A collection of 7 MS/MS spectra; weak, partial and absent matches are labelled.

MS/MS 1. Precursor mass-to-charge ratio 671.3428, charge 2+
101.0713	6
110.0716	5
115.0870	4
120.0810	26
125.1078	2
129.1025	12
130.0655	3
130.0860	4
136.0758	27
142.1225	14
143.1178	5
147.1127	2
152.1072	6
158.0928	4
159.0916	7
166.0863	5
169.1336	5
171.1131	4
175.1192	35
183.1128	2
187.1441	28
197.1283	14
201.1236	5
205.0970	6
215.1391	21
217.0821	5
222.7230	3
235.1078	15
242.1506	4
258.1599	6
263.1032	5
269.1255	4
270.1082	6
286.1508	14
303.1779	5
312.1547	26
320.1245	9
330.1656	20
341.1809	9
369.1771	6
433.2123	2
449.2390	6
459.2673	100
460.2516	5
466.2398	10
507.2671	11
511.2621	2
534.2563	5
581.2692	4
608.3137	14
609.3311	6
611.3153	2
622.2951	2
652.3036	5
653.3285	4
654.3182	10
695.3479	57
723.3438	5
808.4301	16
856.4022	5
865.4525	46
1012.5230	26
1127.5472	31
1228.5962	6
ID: LTDFGLSTGFQR (99%)
Elemental formula: C60H92N16O19; Bonds covered: 10 of 11; Measured neutral mass: 1340.671 Da
Peak identities:
101.0713	6	imm Q
110.0716	5	?
115.0870	4	?
120.0810	26	imm F
125.1078	2	?
129.1025	12	?
130.0655	3	?
130.0860	4	?
136.0758	27	?
142.1225	14	?
143.1178	5	GL-CO internal
147.1127	2	?
152.1072	6	?
158.0928	4	y1-NH3
159.0916	7	?
166.0863	5	?
169.1336	5	?
171.1131	4	GL internal
175.1192	35	y1
183.1128	2	LS-H2O internal
187.1441	28	a2
197.1283	14	b2-H2O
201.1236	5	LS internal
205.0970	6	FG internal
215.1391	21	b2
217.0821	5	TD internal
222.7230	3	?
235.1078	15	DF-CO internal
242.1506	4	?
258.1599	6	?
263.1032	5	DF internal
269.1255	4	?
270.1082	6	?
286.1508	14	y2-NH3
303.1779	5	y2
312.1547	26	b3-H2O
320.1245	9	DFG internal
330.1656	20	b3
341.1809	9	?
369.1771	6	?
433.2123	2	?
449.2390	6	?
459.2673	100	?
460.2516	5	?
466.2398	10	?
507.2671	11	y4
511.2621	2	?
534.2563	5	b5
581.2692	4	?
608.3137	14	y5
609.3311	6	?
611.3153	2	?
622.2951	2	?
652.3036	5	?
653.3285	4	?
654.3182	10	?
695.3479	57	y6
723.3438	5	?
808.4301	16	y7
856.4022	5	?
865.4525	46	y8
1012.5230	26	y9
1127.5472	31	y10
1228.5962	6	y11

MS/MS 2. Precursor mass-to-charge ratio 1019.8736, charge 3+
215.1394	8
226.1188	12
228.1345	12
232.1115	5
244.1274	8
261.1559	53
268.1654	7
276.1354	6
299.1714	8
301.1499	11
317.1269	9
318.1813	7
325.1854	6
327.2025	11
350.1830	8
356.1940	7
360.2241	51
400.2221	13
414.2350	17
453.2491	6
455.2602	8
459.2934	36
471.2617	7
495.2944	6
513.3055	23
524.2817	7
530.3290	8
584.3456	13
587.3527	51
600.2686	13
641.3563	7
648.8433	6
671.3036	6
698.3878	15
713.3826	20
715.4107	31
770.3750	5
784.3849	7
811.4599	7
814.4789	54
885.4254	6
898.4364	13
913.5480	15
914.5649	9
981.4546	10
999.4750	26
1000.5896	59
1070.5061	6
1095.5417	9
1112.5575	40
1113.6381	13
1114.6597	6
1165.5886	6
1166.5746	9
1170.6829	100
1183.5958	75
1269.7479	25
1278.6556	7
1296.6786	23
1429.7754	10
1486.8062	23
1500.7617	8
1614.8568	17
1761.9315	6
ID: ITAQVAEGDNIAIFGAGC(+57.02)VGLSVVQGAVVNK (99%)
Elemental formula: C133H221N37O43S; Bonds covered: 24 of 30; Protein match: S-(hydroxymethyl)glutathione dehydrogenase (BJF96_g2652, A0A2J8FS23); Protein positions: 188-218; Organism: Verticillium dahliae; Measured neutral mass: 3056.599 Da
Peak identities:
215.1394	8	b2
226.1188	12	?
228.1345	12	QV internal
232.1115	5	?
244.1274	8	y2-NH3
261.1559	53	y2
268.1654	7	b3-H2O
276.1354	6	FGA internal
299.1714	8	AQV internal
301.1499	11	TAQ internal
317.1269	9	GC(+57.02)V internal
318.1813	7	IFG internal
325.1854	6	?
327.2025	11	VVQ internal
350.1830	8	?
356.1940	7	VQGA internal
360.2241	51	y3
400.2221	13	TAQV internal
414.2350	17	b4
453.2491	6	?
455.2602	8	?
459.2934	36	y4
471.2617	7	?
495.2944	6	b5-H2O
513.3055	23	b5
524.2817	7	?
530.3290	8	y5
584.3456	13	b6
587.3527	51	y6
600.2686	13	?
641.3563	7	?
648.8433	6	?
671.3036	6	?
698.3878	15	y7-NH3
713.3826	20	b7
715.4107	31	y7
770.3750	5	?
784.3849	7	?
811.4599	7	?
814.4789	54	y8
885.4254	6	b9
898.4364	13	?
913.5480	15	y9
914.5649	9	?
981.4546	10	?
999.4750	26	b10
1000.5896	59	?
1070.5061	6	?
1095.5417	9	b11-NH3
1112.5575	40	b11
1113.6381	13	?
1114.6597	6	?
1165.5886	6	b12-H2O
1166.5746	9	b12-NH3
1170.6829	100	y12
1183.5958	75	b12
1269.7479	25	y13
1278.6556	7	?
1296.6786	23	b13
1429.7754	10	y14
1486.8062	23	y15
1500.7617	8	b15
1614.8568	17	y17
1761.9315	6	y18

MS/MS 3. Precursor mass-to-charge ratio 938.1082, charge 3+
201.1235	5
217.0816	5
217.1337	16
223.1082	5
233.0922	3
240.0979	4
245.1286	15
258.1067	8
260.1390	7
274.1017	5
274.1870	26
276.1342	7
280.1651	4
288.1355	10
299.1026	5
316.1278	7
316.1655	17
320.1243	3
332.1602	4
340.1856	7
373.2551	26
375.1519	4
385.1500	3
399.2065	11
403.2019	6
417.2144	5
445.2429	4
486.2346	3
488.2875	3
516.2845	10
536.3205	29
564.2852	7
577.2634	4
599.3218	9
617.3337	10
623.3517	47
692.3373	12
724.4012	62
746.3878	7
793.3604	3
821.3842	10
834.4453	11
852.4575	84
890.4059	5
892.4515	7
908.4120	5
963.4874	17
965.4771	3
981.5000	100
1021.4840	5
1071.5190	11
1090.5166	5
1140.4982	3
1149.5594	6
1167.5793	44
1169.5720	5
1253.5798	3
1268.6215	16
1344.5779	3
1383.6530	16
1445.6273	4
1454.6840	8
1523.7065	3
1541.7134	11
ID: LSPFATFQESYSADTWEQTSYVVR (99%)
Elemental formula: C128H182N30O42; Bonds covered: 18 of 23; Measured neutral mass: 2811.303 Da
Peak identities:
201.1235	5	b2
217.0816	5	ES internal
217.1337	16	PF-CO internal
223.1082	5	?
233.0922	3	?
240.0979	4	QE-H2O internal
245.1286	15	PF internal
258.1067	8	QE internal
260.1390	7	TW-CO internal
274.1017	5	SAD internal
274.1870	26	y2
276.1342	7	FQ internal
280.1651	4	b3-H2O
288.1355	10	TW internal
299.1026	5	?
316.1278	7	WE internal
316.1655	17	PFA internal
320.1243	3	?
332.1602	4	SPF internal
340.1856	7	?
373.2551	26	y3
375.1519	4	SADT internal
385.1500	3	?
399.2065	11	?
403.2019	6	?
417.2144	5	PFAT internal
445.2429	4	b4
486.2346	3	?
488.2875	3	a5
516.2845	10	b5
536.3205	29	y4
564.2852	7	PFATF internal
577.2634	4	?
599.3218	9	b6-H2O
617.3337	10	b6
623.3517	47	y5
692.3373	12	y11++
724.4012	62	y6
746.3878	7	b7-H2O
793.3604	3	?
821.3842	10	?
834.4453	11	y7-H2O
852.4575	84	y7
890.4059	5	?
892.4515	7	b8
908.4120	5	?
963.4874	17	y8-H2O
965.4771	3	?
981.5000	100	y8
1021.4840	5	b9
1071.5190	11	?
1090.5166	5	b10-H2O
1140.4982	3	y19-NH3++
1149.5594	6	y9-H2O
1167.5793	44	y9
1169.5720	5	?
1253.5798	3	b11-H2O
1268.6215	16	y10
1344.5779	3	?
1383.6530	16	y11
1445.6273	4	?
1454.6840	8	y12
1523.7065	3	y13-H2O
1541.7134	11	y13

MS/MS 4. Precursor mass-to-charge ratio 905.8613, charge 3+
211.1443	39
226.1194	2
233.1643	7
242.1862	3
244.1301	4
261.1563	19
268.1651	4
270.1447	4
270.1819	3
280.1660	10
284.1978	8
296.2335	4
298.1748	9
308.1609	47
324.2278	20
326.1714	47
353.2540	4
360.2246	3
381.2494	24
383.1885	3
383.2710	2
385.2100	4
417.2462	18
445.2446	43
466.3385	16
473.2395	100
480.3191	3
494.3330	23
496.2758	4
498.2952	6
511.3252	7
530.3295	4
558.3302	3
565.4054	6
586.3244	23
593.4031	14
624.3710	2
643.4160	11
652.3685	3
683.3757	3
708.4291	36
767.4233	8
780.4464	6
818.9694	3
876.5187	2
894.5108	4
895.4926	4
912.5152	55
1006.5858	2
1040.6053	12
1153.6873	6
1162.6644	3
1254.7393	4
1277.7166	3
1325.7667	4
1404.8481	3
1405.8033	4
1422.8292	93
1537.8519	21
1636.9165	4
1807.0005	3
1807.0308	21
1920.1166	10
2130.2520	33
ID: (-17.03)-QTIFLPLIGLVDPATLKPGDLIGVNK (99%)
Elemental formula: C128H211N29O35; Bonds covered: 19 of 25; Protein match: 26S proteasome regulatory subunit 6A (BJF96_g5145, A0A2J8E0X6); Protein positions: 154-179; Organism: Verticillium dahliae; Measured neutral mass: 2714.562 Da
Peak identities:
211.1443	39	LP internal
226.1194	2	?
233.1643	7	?
242.1862	3	LK internal
244.1301	4	y2-NH3
261.1563	19	y2
268.1651	4	?
270.1447	4	PAT internal
270.1819	3	GLV internal
280.1660	10	?
284.1978	8	LIG internal
296.2335	4	?
298.1748	9	a3
308.1609	47	b3-H2O
324.2278	20	LPL internal
326.1714	47	b3
353.2540	4	?
360.2246	3	y3
381.2494	24	PLIG internal
383.1885	3	?
383.2710	2	?
385.2100	4	GLVD internal
417.2462	18	y4
445.2446	43	a4
466.3385	16	?
473.2395	100	b4
480.3191	3	?
494.3330	23	PLIGL internal
496.2758	4	PGDLI internal
498.2952	6	?
511.3252	7	PATLK internal
530.3295	4	y5
558.3302	3	a5
565.4054	6	?
586.3244	23	b5
593.4031	14	PLIGLV internal
624.3710	2	?
643.4160	11	y6
652.3685	3	?
683.3757	3	b6
708.4291	36	?
767.4233	8	?
780.4464	6	?
818.9694	3	y16++
876.5187	2	?
894.5108	4	y9-H2O
895.4926	4	y9-NH3
912.5152	55	y9
1006.5858	2	?
1040.6053	12	y10
1153.6873	6	y11
1162.6644	3	?
1254.7393	4	y12
1277.7166	3	?
1325.7667	4	y13
1404.8481	3	?
1405.8033	4	y14-NH3
1422.8292	93	y14
1537.8519	21	y15
1636.9165	4	y16
1807.0005	3	?
1807.0308	21	y18
1920.1166	10	y19
2130.2520	33	y21

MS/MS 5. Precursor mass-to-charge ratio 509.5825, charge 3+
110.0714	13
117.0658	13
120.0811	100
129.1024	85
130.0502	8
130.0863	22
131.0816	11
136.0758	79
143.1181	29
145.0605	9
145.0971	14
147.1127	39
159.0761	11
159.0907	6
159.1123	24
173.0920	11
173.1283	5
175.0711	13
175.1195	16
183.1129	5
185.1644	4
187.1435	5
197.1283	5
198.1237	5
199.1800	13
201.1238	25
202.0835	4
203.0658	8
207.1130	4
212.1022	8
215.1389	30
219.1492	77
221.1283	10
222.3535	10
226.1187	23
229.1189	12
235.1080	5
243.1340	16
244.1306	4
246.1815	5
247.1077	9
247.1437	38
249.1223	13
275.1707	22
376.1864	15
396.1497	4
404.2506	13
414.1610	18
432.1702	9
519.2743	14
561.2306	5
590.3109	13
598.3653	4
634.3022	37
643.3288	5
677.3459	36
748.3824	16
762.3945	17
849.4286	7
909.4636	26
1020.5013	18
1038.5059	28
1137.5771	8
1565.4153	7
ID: DSQTFVTASADGTVK (99%)
Elemental formula: C64H103N17O26; Bonds covered: 10 of 14; Measured neutral mass: 1525.726 Da
Peak identities:
110.0714	13	?
117.0658	13	?
120.0811	100	imm F
129.1024	85	y1-H2O
130.0502	8	?
130.0863	22	y1-NH3
131.0816	11	?
136.0758	79	?
143.1181	29	?
145.0605	9	?
145.0971	14	?
147.1127	39	y1
159.0761	11	?
159.0907	6	?
159.1123	24	?
173.0920	11	?
173.1283	5	?
175.0711	13	a2
175.1195	16	?
183.1129	5	?
185.1644	4	?
187.1435	5	?
197.1283	5	?
198.1237	5	?
199.1800	13	?
201.1238	25	?
202.0835	4	?
203.0658	8	b2
207.1130	4	?
212.1022	8	?
215.1389	30	?
219.1492	77	?
221.1283	10	?
222.3535	10	?
226.1187	23	?
229.1189	12	?
235.1080	5	?
243.1340	16	?
244.1306	4	?
246.1815	5	y2
247.1077	9	?
247.1437	38	?
249.1223	13	?
275.1707	22	?
376.1864	15	?
396.1497	4	?
404.2506	13	y4
414.1610	18	b4-H2O
432.1702	9	b4
519.2743	14	y5
561.2306	5	b5-H2O
590.3109	13	y6
598.3653	4	?
634.3022	37	?
643.3288	5	?
677.3459	36	y7
748.3824	16	y8
762.3945	17	?
849.4286	7	y9
909.4636	26	?
1020.5013	18	?
1038.5059	28	?
1137.5771	8	?
1565.4153	7	?

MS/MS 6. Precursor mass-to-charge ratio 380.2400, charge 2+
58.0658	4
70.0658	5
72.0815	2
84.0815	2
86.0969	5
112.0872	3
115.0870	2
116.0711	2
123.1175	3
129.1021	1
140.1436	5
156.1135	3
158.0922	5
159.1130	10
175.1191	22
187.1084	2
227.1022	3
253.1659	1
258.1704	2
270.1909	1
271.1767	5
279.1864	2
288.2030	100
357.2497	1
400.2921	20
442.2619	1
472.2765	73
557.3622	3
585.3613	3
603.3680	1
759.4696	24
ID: SLGLTLR (35%)
Measured neutral mass: 758.465 Da
Peak identities:
58.0658	4	?
70.0658	5	?
72.0815	2	?
84.0815	2	?
86.0969	5	imm L/I
112.0872	3	imm R-NH3
115.0870	2	?
116.0711	2	?
123.1175	3	?
129.1021	1	?
140.1436	5	?
156.1135	3	?
158.0922	5	y1-NH3
159.1130	10	?
175.1191	22	y1
187.1084	2	?
227.1022	3	?
253.1659	1	?
258.1704	2	?
270.1909	1	y2-H2O
271.1767	5	y2-NH3
279.1864	2	?
288.2030	100	y2
357.2497	1	?
400.2921	20	?
442.2619	1	?
472.2765	73	b5
557.3622	3	a6
585.3613	3	b6
603.3680	1	?
759.4696	24	parent

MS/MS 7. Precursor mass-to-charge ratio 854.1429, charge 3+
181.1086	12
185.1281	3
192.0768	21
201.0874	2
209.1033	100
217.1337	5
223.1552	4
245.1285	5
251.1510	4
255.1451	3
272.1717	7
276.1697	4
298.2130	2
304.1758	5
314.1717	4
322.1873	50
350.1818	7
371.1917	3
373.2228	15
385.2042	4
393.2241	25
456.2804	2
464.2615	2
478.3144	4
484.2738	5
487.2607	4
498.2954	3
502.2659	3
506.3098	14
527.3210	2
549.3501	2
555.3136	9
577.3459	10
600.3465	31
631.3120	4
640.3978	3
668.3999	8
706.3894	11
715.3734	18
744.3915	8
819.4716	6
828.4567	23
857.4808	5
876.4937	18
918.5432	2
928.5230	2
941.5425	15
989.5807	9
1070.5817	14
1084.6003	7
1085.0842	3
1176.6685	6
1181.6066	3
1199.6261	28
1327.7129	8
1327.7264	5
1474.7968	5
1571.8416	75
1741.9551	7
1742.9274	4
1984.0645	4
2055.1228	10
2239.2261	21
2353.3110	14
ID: AHIALAELGLPFKEEIIDLNTPR (99%)
Elemental formula: C117H190N30O34; Bonds covered: 20 of 22; Measured neutral mass: 2559.407 Da
Peak identities:
181.1086	12	a2
185.1281	3	IA internal
192.0768	21	?
201.0874	2	AE internal
209.1033	100	b2
217.1337	5	PF-CO internal
223.1552	4	HI-CO internal
245.1285	5	PF internal
251.1510	4	HI internal
255.1451	3	y2-NH3
272.1717	7	y2
276.1697	4	FK internal
298.2130	2	IAL internal
304.1758	5	b3-H2O
314.1717	4	LAE internal
322.1873	50	b3
350.1818	7	?
371.1917	3	AELG internal
373.2228	15	y3
385.2042	4	?
393.2241	25	b4
456.2804	2	?
464.2615	2	?
478.3144	4	a5
484.2738	5	?
487.2607	4	y4
498.2954	3	?
502.2659	3	PFKE internal
506.3098	14	b5
527.3210	2	?
549.3501	2	a6
555.3136	9	?
577.3459	10	b6
600.3465	31	y5
631.3120	4	PFKEE internal
640.3978	3	?
668.3999	8	?
706.3894	11	b7
715.3734	18	y6
744.3915	8	PFKEEI internal
819.4716	6	b8
828.4567	23	y7
857.4808	5	?
876.4937	18	b9
918.5432	2	?
928.5230	2	?
941.5425	15	y8
989.5807	9	b10
1070.5817	14	y9
1084.6003	7	y19++
1085.0842	3	?
1176.6685	6	y21++
1181.6066	3	y10-H2O
1199.6261	28	y10
1327.7129	8	?
1327.7264	5	y11
1474.7968	5	y12
1571.8416	75	y13
1741.9551	7	y15
1742.9274	4	?
1984.0645	4	y17
2055.1228	10	y18
2239.2261	21	y20
2353.3110	14	?

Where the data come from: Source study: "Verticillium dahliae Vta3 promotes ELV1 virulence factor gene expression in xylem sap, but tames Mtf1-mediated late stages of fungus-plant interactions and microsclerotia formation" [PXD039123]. Material from Verticillium dahliae JR2 was analysed. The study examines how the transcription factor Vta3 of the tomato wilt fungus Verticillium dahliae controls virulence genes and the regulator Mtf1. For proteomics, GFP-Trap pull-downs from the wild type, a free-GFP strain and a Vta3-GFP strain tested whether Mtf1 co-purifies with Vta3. Mycelium grown 5 days in potato dextrose medium; protein extraction, GFP-Trap agarose pull-down, chloroform-methanol extraction, trypsin digest with RapiGest, StageTip cleanup; nanoLC-MS/MS on Q Exactive HF (HCD), MaxQuant/Perseus label-free analysis. Peptides were generated by digestion with trypsin. Which instrument? Q Exactive HF. Where isotope peaks gave a fragment's charge, it was converted to its singly charged m/z.